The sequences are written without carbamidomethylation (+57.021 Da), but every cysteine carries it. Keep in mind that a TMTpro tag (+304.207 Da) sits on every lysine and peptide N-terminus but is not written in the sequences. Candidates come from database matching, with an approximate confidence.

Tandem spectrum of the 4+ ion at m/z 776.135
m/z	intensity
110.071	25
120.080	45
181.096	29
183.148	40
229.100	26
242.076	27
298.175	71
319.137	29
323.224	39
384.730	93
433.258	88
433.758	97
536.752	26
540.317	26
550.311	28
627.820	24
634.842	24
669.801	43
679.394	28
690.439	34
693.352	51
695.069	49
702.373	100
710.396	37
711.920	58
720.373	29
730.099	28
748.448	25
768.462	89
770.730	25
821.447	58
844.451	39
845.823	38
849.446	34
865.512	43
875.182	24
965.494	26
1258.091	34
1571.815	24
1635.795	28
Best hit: YAYFN[Deamidated]GCSSPTAPLSPMSPPGYK (toss-up)
Annotation:
mz,ion
768.462,y4
384.730,y4 2+
865.512,y5
433.258,y5 2+
702.373,b3
849.446,b4
821.447,a4
298.175,int. PLS
120.080,imm. F
433.758,y5 2+ isotope

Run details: The sample under study is from Homo sapiens. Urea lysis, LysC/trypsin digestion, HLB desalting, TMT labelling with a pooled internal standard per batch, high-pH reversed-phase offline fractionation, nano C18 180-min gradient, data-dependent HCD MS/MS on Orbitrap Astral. Sample conditions: run type: fraction series; material: spinal cord tissue; extract: high-pH reversed-phase peptide fraction; fraction: 23. The protein sample was treated with trypsin for digestion. Recorded with HCD fragmentation (instrument: Orbitrap Astral).